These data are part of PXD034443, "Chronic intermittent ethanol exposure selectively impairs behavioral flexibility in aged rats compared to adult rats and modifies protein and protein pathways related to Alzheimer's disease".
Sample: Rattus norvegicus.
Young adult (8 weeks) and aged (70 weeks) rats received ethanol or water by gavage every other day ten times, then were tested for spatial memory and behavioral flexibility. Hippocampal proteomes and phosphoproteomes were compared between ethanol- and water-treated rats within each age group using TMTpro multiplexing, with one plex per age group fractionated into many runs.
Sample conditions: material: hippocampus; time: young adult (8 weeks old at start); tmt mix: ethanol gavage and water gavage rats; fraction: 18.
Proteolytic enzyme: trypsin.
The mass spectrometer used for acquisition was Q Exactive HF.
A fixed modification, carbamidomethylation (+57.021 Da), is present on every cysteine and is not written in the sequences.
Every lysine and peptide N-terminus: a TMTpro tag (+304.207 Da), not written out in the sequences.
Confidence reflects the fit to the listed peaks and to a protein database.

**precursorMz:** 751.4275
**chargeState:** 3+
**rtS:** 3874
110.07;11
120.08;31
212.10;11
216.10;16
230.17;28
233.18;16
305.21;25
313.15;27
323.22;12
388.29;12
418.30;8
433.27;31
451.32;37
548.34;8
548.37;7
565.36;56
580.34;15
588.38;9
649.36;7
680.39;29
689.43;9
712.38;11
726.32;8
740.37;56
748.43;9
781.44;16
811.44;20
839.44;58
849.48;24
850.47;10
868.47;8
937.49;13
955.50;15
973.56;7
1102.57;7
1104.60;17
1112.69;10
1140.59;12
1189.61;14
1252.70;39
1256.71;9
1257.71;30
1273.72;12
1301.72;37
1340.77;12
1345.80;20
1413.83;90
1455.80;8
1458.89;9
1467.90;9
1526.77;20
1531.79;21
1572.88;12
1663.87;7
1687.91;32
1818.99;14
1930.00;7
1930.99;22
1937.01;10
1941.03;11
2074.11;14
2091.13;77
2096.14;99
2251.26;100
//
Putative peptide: QFCVPGFKN[Deamidated]NK
Chance of being right: 99%
Could also be: none
Calculated monoisotopic mass: 2251.2605 Da; Precursor mass error: +0.1 ppm; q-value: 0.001; Source protein: Choline transporter-like protein 2 (Slc44a2, B4F795); Taxon: Rattus norvegicus; Precursor neutral mass: 2251.261 Da
Labelled peaks: 451.32 (y1) | 565.36 (y2) | 680.39 (y3) | 1112.69 (y4) | 1413.83 (y7) | 433.27 (b1) | 580.34 (b2) | 740.37 (b3) | 839.44 (b4) | 1140.59 (b7) | 1572.88 (b8) | 1687.91 (b9) | 548.34 (y2-NH3) | 712.38 (a3) | 811.44 (a4) | 849.48 (int PGFKN[Deamidated]) | 120.08 (immonium F) | 305.21 (whole tag)